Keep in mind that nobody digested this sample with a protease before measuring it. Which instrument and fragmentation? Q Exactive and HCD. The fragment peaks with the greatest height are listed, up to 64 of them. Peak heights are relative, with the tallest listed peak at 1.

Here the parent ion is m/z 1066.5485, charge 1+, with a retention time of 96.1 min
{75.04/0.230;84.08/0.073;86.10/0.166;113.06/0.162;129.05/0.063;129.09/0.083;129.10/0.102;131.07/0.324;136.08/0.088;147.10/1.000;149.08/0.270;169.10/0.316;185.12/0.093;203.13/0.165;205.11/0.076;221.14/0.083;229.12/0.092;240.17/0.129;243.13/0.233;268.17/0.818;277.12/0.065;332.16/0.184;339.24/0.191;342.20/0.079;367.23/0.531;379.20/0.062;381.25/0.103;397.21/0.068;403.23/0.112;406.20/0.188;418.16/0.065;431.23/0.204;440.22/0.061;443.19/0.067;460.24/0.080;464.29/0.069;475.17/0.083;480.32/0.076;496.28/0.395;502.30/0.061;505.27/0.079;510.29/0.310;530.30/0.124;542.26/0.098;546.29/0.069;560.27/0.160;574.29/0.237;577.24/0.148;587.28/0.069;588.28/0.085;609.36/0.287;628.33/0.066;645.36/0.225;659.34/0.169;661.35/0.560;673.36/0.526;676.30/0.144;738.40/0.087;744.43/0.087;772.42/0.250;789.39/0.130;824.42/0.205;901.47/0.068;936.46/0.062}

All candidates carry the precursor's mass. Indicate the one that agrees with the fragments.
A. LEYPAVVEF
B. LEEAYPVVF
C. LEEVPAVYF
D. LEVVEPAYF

Option A.

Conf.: confident
Peak assignments:
* 268.17 = internal-PAV
* 661.35 = y6
* 367.23 = internal-PAVV
* 673.36 = b6
* 496.28 = internal-PAVVE
* 772.42 = b7
* 574.29 = b5
* 243.13 = b2
* 645.36 = a6
* 824.42 = y7
* 431.23 = internal-YPAV
* 406.20 = b3
* 332.16 = internal-YPA
* 86.10 = Imm-L/I
* 136.08 = Imm-Y
* 744.43 = a7
* 546.29 = y5-H2O
* 901.47 = b8
* 277.12 = y2-H2O